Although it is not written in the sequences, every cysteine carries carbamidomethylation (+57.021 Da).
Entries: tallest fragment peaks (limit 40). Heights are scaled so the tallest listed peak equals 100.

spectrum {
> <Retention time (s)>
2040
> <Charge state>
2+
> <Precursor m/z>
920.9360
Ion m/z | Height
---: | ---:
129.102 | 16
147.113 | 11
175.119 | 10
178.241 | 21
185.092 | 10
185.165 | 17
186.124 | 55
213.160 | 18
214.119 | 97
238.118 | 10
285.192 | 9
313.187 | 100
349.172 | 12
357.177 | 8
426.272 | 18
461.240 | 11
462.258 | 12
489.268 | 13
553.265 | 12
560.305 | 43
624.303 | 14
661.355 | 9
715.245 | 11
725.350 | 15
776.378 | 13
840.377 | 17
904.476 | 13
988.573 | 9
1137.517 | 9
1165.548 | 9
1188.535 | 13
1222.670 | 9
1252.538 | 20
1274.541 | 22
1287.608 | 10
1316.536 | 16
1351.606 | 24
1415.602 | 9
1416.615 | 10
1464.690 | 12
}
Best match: NVVIVDDM[+15.9949]VDTAGTM[+15.9949]TK (prob. 0.99)
Theoretical neutral mass: 1839.8594 Da
Error: -1.1 ppm
Explained intensity: 76%
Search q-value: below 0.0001
Measured neutral mass: 1839.857 Da
Residues whose order the peaks leave open: N1-V2, D6-V9, G13-T16
Peak labels:
  147.113 y(1) +K
  553.265 y(5)
  624.303 y(6) +A
  725.350 y(7) +T
  840.377 y(8) +D
  1316.536 y(12)
  1415.602 y(13) +V
  214.119 b(2) +NV
  313.187 b(3) +V
  426.272 b(4) +I
  129.102 y(1)-H2O
  489.268 y(5)-CH4SO
  560.305 y(6)-CH4SO
  661.355 y(7)-CH4SO
  776.378 y(8)-CH4SO
  1137.517 y(11)-CH4SO
  1252.538 y(12)-CH4SO
  1351.606 y(13)-CH4SO
  1464.690 y(14)-CH4SO
  186.124 a(2)
  285.192 a(3)
  185.165 internal VI-CO
  213.160 internal VI
  1416.615 y(13) iso1

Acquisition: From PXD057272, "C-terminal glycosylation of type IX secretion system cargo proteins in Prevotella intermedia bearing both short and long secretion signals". This sample is of Prevotella intermedia ATCC 25611 = DSM 20706 origin. The digest was prepared with trypsin. These spectra were measured on Orbitrap Fusion Lumos.